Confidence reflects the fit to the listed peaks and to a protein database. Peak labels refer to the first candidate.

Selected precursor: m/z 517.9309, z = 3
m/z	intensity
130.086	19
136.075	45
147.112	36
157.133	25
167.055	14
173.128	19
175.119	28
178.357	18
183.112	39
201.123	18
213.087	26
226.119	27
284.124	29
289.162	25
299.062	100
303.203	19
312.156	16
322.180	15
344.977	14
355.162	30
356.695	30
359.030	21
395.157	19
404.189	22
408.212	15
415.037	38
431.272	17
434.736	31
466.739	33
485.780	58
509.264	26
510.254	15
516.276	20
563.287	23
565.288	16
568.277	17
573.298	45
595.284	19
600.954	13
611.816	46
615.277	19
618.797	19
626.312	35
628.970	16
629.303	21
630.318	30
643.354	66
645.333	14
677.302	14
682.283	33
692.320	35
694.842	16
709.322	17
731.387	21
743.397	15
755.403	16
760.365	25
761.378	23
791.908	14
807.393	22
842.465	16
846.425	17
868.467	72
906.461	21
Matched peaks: y8+ 868.467 | y6+ 643.354 | y12++ 611.816 | b2-H2O+ 183.112 | y8++ 434.736 | int. PDAA 355.162 | int. PDA 284.124 | y1+ 175.119 | y11++ 563.287 | a2+ 173.128 | b2+ 201.123 | y4+ 431.272 | b3-H2O+ 312.156 | y12+++ 408.212 | y6++ 322.180
Hits:
1) VTEPDAAPQPDGAKR (confident, 99%)
Explained intensity: 28% | Order not fixed by the main ion series: V1-T2, D5-A7, P8-Q9, P10-D11, G12-K14

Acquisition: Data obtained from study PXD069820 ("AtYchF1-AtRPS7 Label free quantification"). In terms of species, the sample is from Arabidopsis thaliana. Sample conditions: material: whole seedlings; time: 11 days old. Digestion was done with trypsin. Recorded with HCD fragmentation (instrument: Orbitrap Fusion Lumos).